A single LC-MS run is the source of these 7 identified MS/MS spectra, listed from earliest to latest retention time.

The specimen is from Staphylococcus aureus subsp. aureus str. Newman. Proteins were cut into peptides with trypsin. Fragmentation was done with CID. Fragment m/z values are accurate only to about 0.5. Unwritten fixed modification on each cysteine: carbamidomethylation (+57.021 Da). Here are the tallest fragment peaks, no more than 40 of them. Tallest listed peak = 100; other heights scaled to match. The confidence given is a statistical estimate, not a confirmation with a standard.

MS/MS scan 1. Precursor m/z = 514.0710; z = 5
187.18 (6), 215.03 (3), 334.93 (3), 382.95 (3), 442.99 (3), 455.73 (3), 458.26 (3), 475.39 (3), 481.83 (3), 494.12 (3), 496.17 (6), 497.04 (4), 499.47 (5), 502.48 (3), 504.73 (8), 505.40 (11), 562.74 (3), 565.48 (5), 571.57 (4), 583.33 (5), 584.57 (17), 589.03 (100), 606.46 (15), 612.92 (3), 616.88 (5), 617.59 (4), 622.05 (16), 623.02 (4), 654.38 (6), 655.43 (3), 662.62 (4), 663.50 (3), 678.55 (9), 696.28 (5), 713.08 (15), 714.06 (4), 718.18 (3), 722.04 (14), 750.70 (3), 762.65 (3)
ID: TIAEIAHQHGAIISVDGAQAAPHMK (prob. 90%)
Bonds covered: 6 of 24; Source protein: Probable cysteine desulfurase (csd, P63518); Residues: 188-212; Order not shown by the fragments: T1-I2, A3-I12, V15-Q19, A21-K25
Ion assignments:
187.18 6 a2
215.03 3 b2
334.93 3 ?
382.95 3 ?
442.99 3 ?
455.73 3 ?
458.26 3 ?
475.39 3 ?
481.83 3 ?
494.12 3 ?
496.17 6 ?
497.04 4 ?
499.47 5 ?
502.48 3 ?
504.73 8 ?
505.40 11 ?
562.74 3 ?
565.48 5 ?
571.57 4 ?
583.33 5 y5
584.57 17 ?
589.03 100 ?
606.46 15 y12^2+
612.92 3 ?
616.88 5 ?
617.59 4 ?
622.05 16 b12^2+
623.02 4 ?
654.38 6 y6
655.43 3 y6 M+1
662.62 4 ?
663.50 3 ?
678.55 9 b13^2+
696.28 5 ?
713.08 15 b14-18^2+
714.06 4 ?
718.18 3 ?
722.04 14 b14^2+
750.70 3 ?
762.65 3 ?

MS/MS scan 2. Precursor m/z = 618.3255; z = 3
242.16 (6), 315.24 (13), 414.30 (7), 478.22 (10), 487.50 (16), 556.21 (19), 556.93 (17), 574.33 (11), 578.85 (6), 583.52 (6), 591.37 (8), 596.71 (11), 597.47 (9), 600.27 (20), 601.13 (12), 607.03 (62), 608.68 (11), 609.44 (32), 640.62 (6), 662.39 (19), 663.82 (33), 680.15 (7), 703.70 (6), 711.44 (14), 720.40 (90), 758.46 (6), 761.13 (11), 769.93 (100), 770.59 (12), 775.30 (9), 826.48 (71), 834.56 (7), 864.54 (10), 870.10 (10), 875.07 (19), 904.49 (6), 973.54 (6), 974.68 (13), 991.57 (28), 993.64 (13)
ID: NSLVLIGDKDSNYTSVK (prob. 99%)
Bonds covered: 8 of 16; Source protein: Molybdenum ABC transporter, periplasmic molybdate-binding protein (modA, A0A0H3K9Z9); Residues: 119-135; Order not shown by the fragments: D8-S11, N12-K17
Ion assignments:
242.16 6 ?
315.24 13 b3 or y3-18
414.30 7 b4
478.22 10 ?
487.50 16 ?
556.21 19 ?
556.93 17 ?
574.33 11 ?
578.85 6 y10^2+
583.52 6 ?
591.37 8 ?
596.71 11 ?
597.47 9 ?
600.27 20 ?
601.13 12 ?
607.03 62 y11^2+
608.68 11 ?
609.44 32 ?
640.62 6 b6
662.39 19 ?
663.82 33 y12^2+
680.15 7 ?
703.70 6 ?
711.44 14 y6
720.40 90 y13^2+
758.46 6 ?
761.13 11 b14^2+ or y14-18^2+
769.93 100 y14^2+
770.59 12 ?
775.30 9 ?
826.48 71 y15^2+
834.56 7 ?
864.54 10 ?
870.10 10 y16^2+
875.07 19 ?
904.49 6 ?
973.54 6 ?
974.68 13 ?
991.57 28 ?
993.64 13 ?

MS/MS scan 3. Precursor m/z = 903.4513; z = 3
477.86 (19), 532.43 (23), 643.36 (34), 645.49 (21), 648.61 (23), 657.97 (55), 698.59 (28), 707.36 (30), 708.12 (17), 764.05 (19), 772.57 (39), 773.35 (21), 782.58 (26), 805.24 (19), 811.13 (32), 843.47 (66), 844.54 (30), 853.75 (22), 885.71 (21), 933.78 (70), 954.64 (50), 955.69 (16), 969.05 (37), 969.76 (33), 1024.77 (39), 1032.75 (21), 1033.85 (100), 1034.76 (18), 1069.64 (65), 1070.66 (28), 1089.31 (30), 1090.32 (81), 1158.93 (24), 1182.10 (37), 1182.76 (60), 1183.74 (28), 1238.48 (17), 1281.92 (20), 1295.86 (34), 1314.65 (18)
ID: MFNHLEAPTSGEVIIDGDHIGQLSK (prob. 99%)
Bonds covered: 16 of 24; Source protein: Methionine import ATP-binding protein MetN 2 (metN2, Q99VG8); Residues: 50-74; Order not shown by the fragments: M1-F2, P8-E12, G17-D18, G21-L23
Ion assignments:
477.86 19 y9^2+
532.43 23 y5
643.36 34 b5
645.49 21 y6
648.61 23 y12^2+
657.97 55 b12^2+
698.59 28 ?
707.36 30 b13^2+
708.12 17 ?
764.05 19 b14^2+
772.57 39 b6
773.35 21 ?
782.58 26 y7
805.24 19 ?
811.13 32 y23^3+
843.47 66 b7
844.54 30 b7 M+1
853.75 22 ?
885.71 21 ?
933.78 70 y18^2+
954.64 50 y9
955.69 16 y9 M+1
969.05 37 y19^2+
969.76 33 ?
1024.77 39 ?
1032.75 21 b19^2+
1033.85 100 y20^2+
1034.76 18 ?
1069.64 65 y10
1070.66 28 y10 M+1
1089.31 30 b20^2+
1090.32 81 y21^2+
1158.93 24 y22^2+
1182.10 37 ?
1182.76 60 y11
1183.74 28 y11 M+1
1238.48 17 b23^2+
1281.92 20 b24^2+
1295.86 34 y12
1314.65 18 b12

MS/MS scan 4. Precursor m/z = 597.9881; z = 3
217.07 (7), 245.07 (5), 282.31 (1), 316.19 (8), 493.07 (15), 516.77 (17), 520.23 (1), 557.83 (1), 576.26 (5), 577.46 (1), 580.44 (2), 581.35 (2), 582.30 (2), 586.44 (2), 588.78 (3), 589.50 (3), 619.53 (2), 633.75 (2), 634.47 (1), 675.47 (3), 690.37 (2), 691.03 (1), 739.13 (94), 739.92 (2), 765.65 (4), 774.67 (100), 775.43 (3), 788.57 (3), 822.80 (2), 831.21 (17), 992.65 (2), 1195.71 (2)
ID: MLAPIAPHIGEELWSK (prob. 90%)
Bonds covered: 5 of 15; Source protein: Leucine--tRNA ligase (leuS, A6QHU1); Residues: 705-720; Order not shown by the fragments: M1-L2, P7-K16
Ion assignments:
217.07 7 ?
245.07 5 b2
282.31 1 ?
316.19 8 b3
493.07 15 y13^3+
516.77 17 y14^3+
520.23 1 ?
557.83 1 ?
576.26 5 ?
577.46 1 ?
580.44 2 ?
581.35 2 ?
582.30 2 ?
586.44 2 ?
588.78 3 ?
589.50 3 y10-18^2+
619.53 2 ?
633.75 2 y11^2+
634.47 1 ?
675.47 3 ?
690.37 2 y12^2+
691.03 1 ?
739.13 94 y13^2+
739.92 2 ?
765.65 4 ?
774.67 100 y14^2+
775.43 3 ?
788.57 3 ?
822.80 2 ?
831.21 17 ?
992.65 2 ?
1195.71 2 y10

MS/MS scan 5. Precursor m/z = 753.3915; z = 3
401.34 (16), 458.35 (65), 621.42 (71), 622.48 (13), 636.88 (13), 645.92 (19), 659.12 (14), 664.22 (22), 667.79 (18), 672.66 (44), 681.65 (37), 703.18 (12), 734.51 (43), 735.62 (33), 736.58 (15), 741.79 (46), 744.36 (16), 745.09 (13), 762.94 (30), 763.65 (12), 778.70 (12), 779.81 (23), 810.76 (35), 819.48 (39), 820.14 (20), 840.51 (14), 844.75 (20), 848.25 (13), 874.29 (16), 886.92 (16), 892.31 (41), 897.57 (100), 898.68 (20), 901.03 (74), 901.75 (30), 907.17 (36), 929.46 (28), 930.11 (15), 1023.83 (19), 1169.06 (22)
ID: QAINHGINLLDTAYIYGPER (prob. 90%)
Bonds covered: 5 of 19; Source protein: Aldo/keto reductase family protein (NWMN_0572, A0A0H3KB88); Residues: 44-63; Order not shown by the fragments: Q1-H5, G6-T12, Y14-Y16, P18-R20
Ion assignments:
401.34 16 y3
458.35 65 y4
621.42 71 y5 or b6
622.48 13 ?
636.88 13 ?
645.92 19 b12^2+
659.12 14 ?
664.22 22 ?
667.79 18 ?
672.66 44 b13-18^2+
681.65 37 b13^2+
703.18 12 ?
734.51 43 y6 or b7
735.62 33 ?
736.58 15 ?
741.79 46 ?
744.36 16 ?
745.09 13 ?
762.94 30 y13^2+ or b14^2+
763.65 12 ?
778.70 12 ?
779.81 23 ?
810.76 35 b15-18^2+ or y14-18^2+
819.48 39 y14^2+ or b15^2+
820.14 20 ?
840.51 14 ?
844.75 20 ?
848.25 13 y15^2+
874.29 16 ?
886.92 16 ?
892.31 41 b16-18^2+
897.57 100 y7
898.68 20 y7 M+1
901.03 74 b16^2+
901.75 30 ?
907.17 36 ?
929.46 28 b17^2+
930.11 15 ?
1023.83 19 ?
1169.06 22 ?

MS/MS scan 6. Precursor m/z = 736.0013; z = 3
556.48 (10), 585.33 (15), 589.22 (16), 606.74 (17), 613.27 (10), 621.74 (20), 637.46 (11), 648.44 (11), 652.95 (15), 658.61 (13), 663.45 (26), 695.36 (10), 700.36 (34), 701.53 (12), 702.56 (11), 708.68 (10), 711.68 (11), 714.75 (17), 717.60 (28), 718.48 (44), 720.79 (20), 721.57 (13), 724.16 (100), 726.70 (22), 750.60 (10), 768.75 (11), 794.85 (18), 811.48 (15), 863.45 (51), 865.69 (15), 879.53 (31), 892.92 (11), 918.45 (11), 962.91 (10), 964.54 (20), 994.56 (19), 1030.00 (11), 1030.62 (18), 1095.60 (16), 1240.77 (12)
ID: QHQIENDVFTMYDYFQK (prob. 99%)
Bonds covered: 7 of 16; Source protein: Uncharacterized protein (NWMN_0526, A0A0H3K768); Residues: 51-67; Order not shown by the fragments: Q1-V8, F15-K17
Ion assignments:
556.48 10 b9^2+
585.33 15 y4
589.22 16 ?
606.74 17 b10^2+
613.27 10 ?
621.74 20 y9^2+
637.46 11 ?
648.44 11 ?
652.95 15 ?
658.61 13 ?
663.45 26 ?
695.36 10 ?
700.36 34 y5
701.53 12 y5 M+1
702.56 11 ?
708.68 10 ?
711.68 11 ?
714.75 17 ?
717.60 28 ?
718.48 44 ?
720.79 20 ?
721.57 13 ?
724.16 100 ?
726.70 22 ?
750.60 10 ?
768.75 11 ?
794.85 18 ?
811.48 15 b13^2+
863.45 51 y6
865.69 15 ?
879.53 31 ?
892.92 11 b14^2+
918.45 11 ?
962.91 10 ?
964.54 20 b8
994.56 19 y7
1030.00 11 ?
1030.62 18 b16^2+ or y16-18^2+
1095.60 16 y8
1240.77 12 ?

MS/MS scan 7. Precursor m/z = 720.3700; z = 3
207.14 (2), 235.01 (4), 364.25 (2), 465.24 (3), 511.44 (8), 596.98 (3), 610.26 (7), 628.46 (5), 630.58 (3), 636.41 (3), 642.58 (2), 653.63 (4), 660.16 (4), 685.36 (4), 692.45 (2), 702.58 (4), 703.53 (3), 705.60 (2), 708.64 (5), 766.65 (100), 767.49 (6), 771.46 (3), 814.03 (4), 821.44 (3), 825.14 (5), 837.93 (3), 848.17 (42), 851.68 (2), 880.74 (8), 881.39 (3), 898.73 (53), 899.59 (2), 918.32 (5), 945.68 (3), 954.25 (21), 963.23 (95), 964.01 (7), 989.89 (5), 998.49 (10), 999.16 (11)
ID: YAETYPELAEEFKLAISGK (prob. 90%)
Bonds covered: 6 of 18; Source protein: Transketolase (tkt, P66962); Residues: 317-335; Order not shown by the fragments: Y1-A2, P6-E7, A9-K19
Ion assignments:
207.14 2 a2
235.01 4 b2
364.25 2 b3
465.24 3 b4
511.44 8 ?
596.98 3 y11^2+
610.26 7 b5-18
628.46 5 b5
630.58 3 ?
636.41 3 ?
642.58 2 ?
653.63 4 y12^2+
660.16 4 ?
685.36 4 ?
692.45 2 ?
702.58 4 ?
703.53 3 ?
705.60 2 ?
708.64 5 ?
766.65 100 y14^2+
767.49 6 ?
771.46 3 ?
814.03 4 ?
821.44 3 ?
825.14 5 ?
837.93 3 ?
848.17 42 y15^2+
851.68 2 ?
880.74 8 ?
881.39 3 ?
898.73 53 y16^2+
899.59 2 ?
918.32 5 ?
945.68 3 ?
954.25 21 y17-18^2+
963.23 95 y17^2+
964.01 7 ?
989.89 5 ?
998.49 10 ?
999.16 11 ?